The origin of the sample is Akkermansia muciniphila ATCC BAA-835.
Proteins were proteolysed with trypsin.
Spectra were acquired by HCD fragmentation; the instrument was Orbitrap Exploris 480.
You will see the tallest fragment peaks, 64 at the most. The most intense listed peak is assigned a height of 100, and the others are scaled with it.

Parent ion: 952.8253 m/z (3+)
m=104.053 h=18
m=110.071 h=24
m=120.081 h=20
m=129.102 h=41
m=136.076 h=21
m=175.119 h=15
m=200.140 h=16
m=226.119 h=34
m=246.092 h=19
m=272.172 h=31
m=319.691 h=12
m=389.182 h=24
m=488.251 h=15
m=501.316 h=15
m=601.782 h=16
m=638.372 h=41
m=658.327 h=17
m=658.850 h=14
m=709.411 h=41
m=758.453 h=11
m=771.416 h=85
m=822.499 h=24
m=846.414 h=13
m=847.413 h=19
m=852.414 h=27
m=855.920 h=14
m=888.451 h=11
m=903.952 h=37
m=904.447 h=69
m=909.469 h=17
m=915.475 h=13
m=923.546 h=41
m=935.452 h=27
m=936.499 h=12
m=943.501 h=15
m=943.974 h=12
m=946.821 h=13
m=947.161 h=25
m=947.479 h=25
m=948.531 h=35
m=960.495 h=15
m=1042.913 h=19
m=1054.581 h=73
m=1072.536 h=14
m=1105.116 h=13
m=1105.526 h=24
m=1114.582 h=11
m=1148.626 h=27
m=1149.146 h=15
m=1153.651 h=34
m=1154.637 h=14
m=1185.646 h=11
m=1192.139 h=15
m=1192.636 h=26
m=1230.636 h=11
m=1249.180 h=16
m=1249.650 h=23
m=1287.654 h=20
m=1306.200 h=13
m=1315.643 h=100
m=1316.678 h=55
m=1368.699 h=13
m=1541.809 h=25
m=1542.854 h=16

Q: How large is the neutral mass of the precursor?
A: That works out to 2855.454 Da: (m/z − 1.00728) × 3.

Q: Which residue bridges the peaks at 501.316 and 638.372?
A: The match is histidine (H): gap 137.056, residue mass 137.059.

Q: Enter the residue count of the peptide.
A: It contains 26 residues.

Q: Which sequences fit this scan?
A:
- MNNNSSSTRLPIPQYVMTLAHAAALR (99%)

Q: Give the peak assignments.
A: 104.05 is immonium M, 110.07 is immonium H, 136.08 is immonium Y, 175.12 is y1, 226.12 is int(PQ), 246.09 is b2, 319.69 is y6²⁺, 389.18 is int(PQY), 488.25 is int(PQYV), 501.32 is y5, 601.78 is b11²⁺, 638.37 is y6, 658.33 is b12²⁺, 658.85 is y12²⁺, 709.41 is y7, 771.42 is y14²⁺, 822.50 is y8, 852.41 is b15²⁺, 923.55 is y9, 946.82 is precursor-H2O³⁺, 947.16 is precursor-NH3³⁺, 1054.58 is y10, 1105.12 is y20²⁺, 1105.53 is b10, 1148.63 is y21²⁺, 1153.65 is y11, 1192.14 is y22²⁺, 1192.64 is y22²⁺ 13C, 1249.18 is y23²⁺, 1287.65 is a12, 1306.20 is y24²⁺, 1315.64 is b12, 1541.81 is y14